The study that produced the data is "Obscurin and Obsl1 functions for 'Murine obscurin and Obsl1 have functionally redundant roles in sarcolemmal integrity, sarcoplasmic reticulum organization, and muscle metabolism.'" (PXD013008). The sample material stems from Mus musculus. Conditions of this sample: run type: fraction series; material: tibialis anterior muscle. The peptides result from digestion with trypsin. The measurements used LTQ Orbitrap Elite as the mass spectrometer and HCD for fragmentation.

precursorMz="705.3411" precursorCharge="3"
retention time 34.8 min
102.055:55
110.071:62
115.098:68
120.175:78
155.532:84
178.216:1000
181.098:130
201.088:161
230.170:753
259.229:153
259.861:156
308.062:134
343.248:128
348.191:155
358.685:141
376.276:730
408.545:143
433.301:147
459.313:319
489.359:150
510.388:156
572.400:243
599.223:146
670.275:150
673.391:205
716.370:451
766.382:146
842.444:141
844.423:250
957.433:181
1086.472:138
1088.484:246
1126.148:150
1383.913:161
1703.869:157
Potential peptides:
* (+229.16)-LEEDQEDM(+15.99)NELM(+15.99)K(+229.16), 90%
Chemical formula: C81[13C]8H146N18[15N]2O34S2 | Theoretical neutral mass: 2112.9961 Da | Precursor error: +2.5 ppm | Explained intensity: 41% | Bonds covered: 5 of 12 | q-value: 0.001 | Taxon: Mus musculus | Order not shown by the fragments: E2-D4, E6-D7, M8-M12
Annotation: 376.276: y1 +K(+229.16), 343.248: b1 +(+229.16)-L, 716.370: b4 +EED, 844.423: b5 +Q, 1088.484: b7 +ED, 459.313: y2-CH4SO, 572.400: y3-CH4SO, 102.055: Imm-E, 230.170: cleaved tag